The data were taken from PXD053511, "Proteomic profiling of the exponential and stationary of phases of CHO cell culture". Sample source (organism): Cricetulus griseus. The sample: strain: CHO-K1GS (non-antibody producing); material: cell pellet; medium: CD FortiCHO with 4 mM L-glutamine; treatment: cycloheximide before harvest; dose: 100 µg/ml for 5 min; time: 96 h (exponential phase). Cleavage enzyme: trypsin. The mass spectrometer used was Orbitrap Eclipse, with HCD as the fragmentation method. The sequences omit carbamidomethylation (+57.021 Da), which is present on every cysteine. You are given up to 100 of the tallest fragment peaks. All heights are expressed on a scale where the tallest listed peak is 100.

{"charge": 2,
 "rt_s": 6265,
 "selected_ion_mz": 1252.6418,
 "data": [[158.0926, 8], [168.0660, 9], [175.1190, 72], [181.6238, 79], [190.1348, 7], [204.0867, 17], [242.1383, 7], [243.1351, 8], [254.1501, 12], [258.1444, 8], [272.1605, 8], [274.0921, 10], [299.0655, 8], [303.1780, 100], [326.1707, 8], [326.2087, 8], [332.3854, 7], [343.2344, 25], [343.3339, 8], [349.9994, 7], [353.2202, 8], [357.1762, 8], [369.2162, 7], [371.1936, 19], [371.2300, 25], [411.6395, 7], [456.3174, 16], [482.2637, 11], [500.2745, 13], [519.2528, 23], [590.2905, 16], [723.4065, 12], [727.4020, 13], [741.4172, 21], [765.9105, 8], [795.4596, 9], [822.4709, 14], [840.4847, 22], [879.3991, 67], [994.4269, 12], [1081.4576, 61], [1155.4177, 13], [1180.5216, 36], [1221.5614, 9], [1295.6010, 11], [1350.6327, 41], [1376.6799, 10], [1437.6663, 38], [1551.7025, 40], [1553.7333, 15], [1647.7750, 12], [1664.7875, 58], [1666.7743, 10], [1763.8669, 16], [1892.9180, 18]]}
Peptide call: LTGVLEQVLNSGLVSDGTMATDQR 98%
Formula: C104H178N30O39S | Precursor mass error: +4.1 ppm | Matched intensity: 70% | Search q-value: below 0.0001 | Species: Cricetulus griseus | Order not shown by the fragments: L1-G3, L5-Q7, G12-L13, G17-M19, T21-D22
Peak labels: 158.09 y1-NH3, 175.12 y1, 243.14 int. LE, 254.15 b3-H2O, 258.14 int. TGV, 272.16 b3, 303.18 y2, 343.23 a4, 353.22 b4-H2O, 357.18 int. EQV, 371.19 int. LEQ, 371.23 b4, 519.25 y4, 590.29 y5, 723.41 b7-H2O, 741.42 b7, 822.47 b8-H2O, 840.48 b8, 879.40 y8, 994.43 y9, 1081.46 y10, 1180.52 y11, 1350.63 y13, 1437.67 y14, 1551.70 y15, 1647.78 y16-NH3, 1664.79 y16, 1763.87 y17